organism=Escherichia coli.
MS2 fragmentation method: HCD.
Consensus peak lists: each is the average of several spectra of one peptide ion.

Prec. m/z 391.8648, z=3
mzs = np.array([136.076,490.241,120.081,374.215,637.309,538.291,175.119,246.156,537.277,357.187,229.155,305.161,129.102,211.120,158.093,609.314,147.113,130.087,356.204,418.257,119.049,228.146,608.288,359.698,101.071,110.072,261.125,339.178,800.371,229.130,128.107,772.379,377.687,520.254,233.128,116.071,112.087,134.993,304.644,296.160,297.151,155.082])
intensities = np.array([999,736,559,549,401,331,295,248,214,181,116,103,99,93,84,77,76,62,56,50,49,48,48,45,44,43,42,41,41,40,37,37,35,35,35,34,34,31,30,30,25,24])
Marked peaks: 175.119 is y1 +R, 246.156 is y2 +A, 374.215 is y3 +Q, 537.277 is y4 +Y, 228.146 is b2 +AR, 490.241 is b4 +FD, 637.309 is b5 +F, 800.371 is b6 +Y, 158.093 is y1-NH3, 229.130 is y2-NH3, 356.204 is y3-H2O, 357.187 is y3-NH3, 520.254 is y4-NH3, 211.120 is b2-NH3, 609.314 is a5, 772.379 is a6, 101.071 is Imm-Q, 112.087 is Imm-R-NH3, 120.081 is Imm-F, 136.076 is Imm-Y
Sequences that fit: {"ARFDFYQAR": "99%"}
Mods: none
Chemical formula: C54H76N16O14
Calculated monoisotopic mass: 1172.5727 Da